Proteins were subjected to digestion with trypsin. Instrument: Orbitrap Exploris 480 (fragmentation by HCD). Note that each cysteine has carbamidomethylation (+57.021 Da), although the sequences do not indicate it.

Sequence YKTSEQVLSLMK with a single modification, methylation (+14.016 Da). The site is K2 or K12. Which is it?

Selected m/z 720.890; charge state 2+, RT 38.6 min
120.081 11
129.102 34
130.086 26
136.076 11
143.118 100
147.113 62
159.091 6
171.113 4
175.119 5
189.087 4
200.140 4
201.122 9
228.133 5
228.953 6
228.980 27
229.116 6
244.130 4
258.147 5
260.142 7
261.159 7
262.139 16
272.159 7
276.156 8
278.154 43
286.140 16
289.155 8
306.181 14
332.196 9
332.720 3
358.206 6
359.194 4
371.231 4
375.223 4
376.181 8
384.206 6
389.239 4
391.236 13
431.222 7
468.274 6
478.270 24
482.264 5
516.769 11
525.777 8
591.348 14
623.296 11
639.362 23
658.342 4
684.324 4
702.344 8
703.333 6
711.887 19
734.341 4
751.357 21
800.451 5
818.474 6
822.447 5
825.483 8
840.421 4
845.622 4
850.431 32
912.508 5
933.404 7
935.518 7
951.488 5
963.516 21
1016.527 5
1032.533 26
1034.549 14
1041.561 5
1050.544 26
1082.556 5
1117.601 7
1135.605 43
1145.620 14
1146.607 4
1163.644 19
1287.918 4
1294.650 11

YK(me)TSEQVLSLMK, modified at K2. y1+ at 147.113, y2+ at 278.154 and y10+ at 1135.605 will fit K2 but will not fit K12.

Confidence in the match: 90%
Interpreted peaks: 147.113 y1+; 278.154 y2+; 391.236 y3+; 478.270 y4+; 591.348 y5+; 818.474 y7+; 1034.549 y9+; 1135.605 y10+; 639.362 y11++; 306.181 b2+; 623.296 b5+; 751.357 b6+; 376.181 b6++; 850.431 b7+; 963.516 b8+; 482.264 b8++; 1050.544 b9+; 525.777 b9++; 1163.644 b10+; 1294.650 b11+; 129.102 y1-H2O+; 130.086 y1-NH3+; 260.142 y2-H2O+; 1016.527 y9-H2O+; 1117.601 y10-H2O+; 289.155 b2-NH3+; 734.341 b6-NH3+; 1032.533 b9-H2O+; 516.769 b9-H2O++; 1145.620 b10-H2O+; 1146.607 b10-NH3+; 935.518 a8+; 711.887 parent-H2O++; 189.087 int TS; 200.140 int QV-CO; 201.122 int LS; 228.133 int QV; 136.076 imm(Y)